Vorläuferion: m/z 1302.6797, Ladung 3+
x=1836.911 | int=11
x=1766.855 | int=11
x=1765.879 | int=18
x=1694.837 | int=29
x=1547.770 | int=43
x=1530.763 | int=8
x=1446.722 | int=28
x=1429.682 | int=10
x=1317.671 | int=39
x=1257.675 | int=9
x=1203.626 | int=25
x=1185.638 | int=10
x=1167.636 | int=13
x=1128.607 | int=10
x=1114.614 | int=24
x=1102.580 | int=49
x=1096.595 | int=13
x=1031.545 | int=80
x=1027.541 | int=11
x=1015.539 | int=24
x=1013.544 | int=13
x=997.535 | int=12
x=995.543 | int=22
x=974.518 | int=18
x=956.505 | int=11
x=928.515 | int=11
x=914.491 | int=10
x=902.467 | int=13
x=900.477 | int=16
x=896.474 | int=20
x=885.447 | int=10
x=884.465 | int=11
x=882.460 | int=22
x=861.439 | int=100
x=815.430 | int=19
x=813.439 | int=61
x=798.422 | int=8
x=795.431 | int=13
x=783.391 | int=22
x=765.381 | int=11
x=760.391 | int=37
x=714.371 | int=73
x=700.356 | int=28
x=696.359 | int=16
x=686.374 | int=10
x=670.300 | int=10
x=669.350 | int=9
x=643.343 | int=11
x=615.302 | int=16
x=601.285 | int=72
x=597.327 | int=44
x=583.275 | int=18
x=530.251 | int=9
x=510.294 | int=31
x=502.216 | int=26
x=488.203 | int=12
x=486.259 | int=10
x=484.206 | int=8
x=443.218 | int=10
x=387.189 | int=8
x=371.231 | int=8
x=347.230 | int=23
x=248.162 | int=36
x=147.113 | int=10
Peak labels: y1 at 147.113; y2 at 248.162; y3 at 347.230; y4 at 510.294; y5 at 597.327; y6 at 760.391; y7 at 861.439; y8 at 974.518; y9 at 1031.545; y10 at 1102.580; y11 at 1203.626; y12 at 1317.671; y13 at 1446.722; y14 at 1547.770; y15 at 1694.837; y16 at 1765.879; y17 at 1836.911; b4 at 443.218; b5 at 530.251; b6 at 601.285; b7 at 714.371; b8 at 813.439; b9 at 900.477; b10 at 1013.544; b11 at 1114.614; b12 at 1185.638; y8-H2O at 956.505; y13-NH3 at 1429.682; y14-H2O++ at 765.381; b6-H2O at 583.275; b7-H2O at 696.359; b8-H2O at 795.431; b9-H2O at 882.460; b10-H2O at 995.543; b11-H2O at 1096.595; b12-H2O at 1167.636; a7 at 686.374; internal SALV at 371.231; internal DSAL at 387.189
ID: VIDDSALVSLTASSIQNILEAAFTENTAGITYSYVTK
Est. probability: 0.99
Lower-ranked matches: none
Modified residues: none
Monoisotopic mass: 3904.9834 Da
Precursor mass error: +8.7 ppm
Bond coverage: 26 of 36
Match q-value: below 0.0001
From protein: Methanogen extracellular protein (TIGR04279 family) (MMP0369, Q6M0A2)
Location: 576-612
Taxon: Methanococcus maripaludis
Measured neutral mass: 3905.017 Da
Order taken from the database: V1-D4, S13-E20

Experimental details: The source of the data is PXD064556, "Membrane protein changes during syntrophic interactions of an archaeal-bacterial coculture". Species in the dataset: Nitratidesulfovibrio vulgaris str. Hildenborough and Methanococcus maripaludis S2. For digestion, trypsin was used. Acquisition: HCD on Orbitrap Exploris 480.